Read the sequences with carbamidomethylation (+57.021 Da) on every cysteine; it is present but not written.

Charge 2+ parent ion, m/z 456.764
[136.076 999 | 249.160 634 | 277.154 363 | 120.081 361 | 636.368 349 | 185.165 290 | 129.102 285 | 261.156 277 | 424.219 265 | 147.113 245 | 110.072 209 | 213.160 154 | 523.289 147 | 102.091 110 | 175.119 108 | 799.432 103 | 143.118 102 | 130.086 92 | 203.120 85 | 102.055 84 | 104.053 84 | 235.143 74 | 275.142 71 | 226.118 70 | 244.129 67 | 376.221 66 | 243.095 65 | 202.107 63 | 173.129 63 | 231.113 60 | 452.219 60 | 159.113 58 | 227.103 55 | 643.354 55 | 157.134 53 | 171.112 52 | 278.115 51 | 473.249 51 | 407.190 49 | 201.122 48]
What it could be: {"IYIVYNK": "99%"}
Molecular formula: C45H69N9O11; Intensity explained: 68%; Cleavages seen: 6 of 6; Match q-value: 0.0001; Protein's organism: Danio rerio; Order not fixed by the main ion series: none
Fragment assignments: {"129.10": "y(1)-H2O", "130.09": "y(1)-NH3", "136.08": "imm(Y)", "147.11": "y(1)", "185.17": "internal-IV-CO", "213.16": "internal-IV", "244.13": "y(2)-NH3", "249.16": "a(2)", "261.16": "y(2)", "277.15": "b(2)", "278.12": "internal-YN", "376.22": "internal-YIV", "407.19": "y(3)-NH3", "424.22": "y(3)", "523.29": "y(4)", "636.37": "y(5)", "799.43": "y(6)"}

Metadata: The sample is from Danio rerio. Recorded for this sample: material: larval heads. Digestion was done with trypsin. Acquisition instrument: Q Exactive. The peak lists were processed by MaxQuant, which moves fragments of known charge to their 1+ m/z.